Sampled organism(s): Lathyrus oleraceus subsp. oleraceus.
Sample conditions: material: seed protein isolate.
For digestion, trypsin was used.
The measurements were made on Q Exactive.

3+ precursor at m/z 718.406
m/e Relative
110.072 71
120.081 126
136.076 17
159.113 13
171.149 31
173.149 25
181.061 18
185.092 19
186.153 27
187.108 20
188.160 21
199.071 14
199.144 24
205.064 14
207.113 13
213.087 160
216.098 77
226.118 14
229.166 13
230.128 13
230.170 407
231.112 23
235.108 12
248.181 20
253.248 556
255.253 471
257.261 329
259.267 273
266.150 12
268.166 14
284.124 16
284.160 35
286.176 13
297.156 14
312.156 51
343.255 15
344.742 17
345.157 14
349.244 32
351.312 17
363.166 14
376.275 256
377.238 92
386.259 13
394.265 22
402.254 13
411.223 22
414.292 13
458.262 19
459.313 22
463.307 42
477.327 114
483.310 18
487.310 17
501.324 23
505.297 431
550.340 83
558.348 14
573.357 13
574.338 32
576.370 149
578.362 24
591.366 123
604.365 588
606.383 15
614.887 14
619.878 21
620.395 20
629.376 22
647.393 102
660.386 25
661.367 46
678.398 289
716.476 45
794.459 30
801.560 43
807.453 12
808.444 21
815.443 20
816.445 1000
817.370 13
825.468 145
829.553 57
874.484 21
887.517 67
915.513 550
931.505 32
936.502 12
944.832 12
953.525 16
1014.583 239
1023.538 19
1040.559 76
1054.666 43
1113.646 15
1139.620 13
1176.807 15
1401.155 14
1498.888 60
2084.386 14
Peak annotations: imm. F (120.081), internal-VS-CO (159.113), internal-VV-CO (171.149), internal-PD-CO (185.092), internal-VS (187.108), internal-VV (199.144), internal-FS-CO (207.113), internal-PD (213.087), internal-SQ (216.098), whole tag (230.170), internal-FS (235.108), internal-VVS-H2O (268.166), internal-VVS (286.176), internal-VPD (312.156), internal-SQF-H2O (345.157), a1 (349.244), internal-SQF (363.166), y1 (376.275), b1 (377.238), internal-VPDV (411.223), y2-H2O (459.313), y2 (477.327), b2 (505.297), y3-H2O (573.357), y3-NH3 (574.338), a3 (576.370), y3 (591.366), b3 (604.365), y4-H2O (660.386), y4-NH3 (661.367), y4 (678.398), y5-H2O (807.453), y5-NH3 (808.444), b5 (816.445), y5 (825.468), a6 (887.517), b6 (915.513), y6-NH3 (936.502), y6 (953.525), b7 (1014.583), y7-NH3 (1023.538), y7 (1040.559), b8 (1113.646), y8 (1139.620)
Best candidate: (tmt)-FQVPDVVVSQFSNTK(tmt) (0.99)
PTMs: a TMT 6/10/11-plex tag on the N-terminus and a TMT 6/10/11-plex tag on K15
Elemental formula: C93[13C]8H159N21[15N]2O28
Monoisotopic mass: 2152.1934 Da
Backbone bonds with an ion: 13 of 14
Taxon: Pisum sativum
Order not shown by the fragments: P4-D5